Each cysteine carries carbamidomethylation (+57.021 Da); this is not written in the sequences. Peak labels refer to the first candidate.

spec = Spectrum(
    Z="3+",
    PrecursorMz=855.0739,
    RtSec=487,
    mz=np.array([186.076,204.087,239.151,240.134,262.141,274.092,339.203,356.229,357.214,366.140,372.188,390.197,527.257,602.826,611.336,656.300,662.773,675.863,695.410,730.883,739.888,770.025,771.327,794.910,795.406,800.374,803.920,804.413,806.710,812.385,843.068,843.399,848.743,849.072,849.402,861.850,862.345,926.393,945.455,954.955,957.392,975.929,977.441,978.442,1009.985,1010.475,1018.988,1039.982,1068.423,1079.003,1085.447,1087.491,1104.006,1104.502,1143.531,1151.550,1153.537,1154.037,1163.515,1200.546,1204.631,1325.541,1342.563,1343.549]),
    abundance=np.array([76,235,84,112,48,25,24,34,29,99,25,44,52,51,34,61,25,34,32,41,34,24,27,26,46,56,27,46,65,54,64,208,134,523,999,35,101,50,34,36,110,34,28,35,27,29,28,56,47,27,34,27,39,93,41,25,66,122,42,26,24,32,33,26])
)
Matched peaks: b2-H2O+ = 239.15, b2-NH3+ = 240.13, y2+ = 262.14, b3-NH3+ = 339.20, b3+ = 356.23, internal KVE = 357.21, y3-H2O+ = 372.19, y3+ = 390.20, y4+ = 527.26, b10-NH3++ = 602.83, b10++ = 611.34, y5+ = 656.30, y11-H2O++ = 662.77, b11++ = 675.86, b6-NH3+ = 695.41, b12-H2O++ = 730.88, b12++ = 739.89, y6+ = 771.33, b13-H2O++ = 794.91, b13-NH3++ = 795.41, b13++ = 803.92, y20+++ = 812.39, precursor-H2O+++ = 849.07, precursor-NH3+++ = 849.40, y14++ = 862.35, y15++ = 926.39, b16-H2O++ = 945.46, y8+ = 957.39, y16++ = 975.93, b17-H2O++ = 1009.99, b17-NH3++ = 1010.48, b17++ = 1018.99, y17++ = 1039.98, y9-NH3+ = 1068.42, b18-NH3++ = 1079.00, y9+ = 1085.45, b18++ = 1087.49, y18++ = 1104.50, b19++ = 1151.55, y19++ = 1154.04, b20-NH3++ = 1200.55, b10-NH3+ = 1204.63, y11-NH3+ = 1325.54, y11+ = 1342.56
Rank 1: QKVEKVKHEDQ[Deamidated]QQGEDEHQDK
ID confidence: 65%
Next best: QKVEKVKHEDQQ[Deamidated]QGEDEHQDK 35%
These differ only in where the modification sits.
Protein: Beta-casein (CSN2, P05814); Position in protein: 34-54; Measured neutral mass: 2562.200 Da

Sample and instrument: The biological material was derived from Homo sapiens. The study asks whether peptides from dietary cow's milk proteins pass into human breast milk. Breast milk from mothers drinking a cup of bovine milk daily was compared, in blinded assays, with milk from mothers on a strict dairy-free diet, using LC-MS/MS peptide identification alongside Western blot and ELISA. Conditions of this sample: material: breast milk. Protein cleavage by trypsin. The data were collected using HCD fragmentation.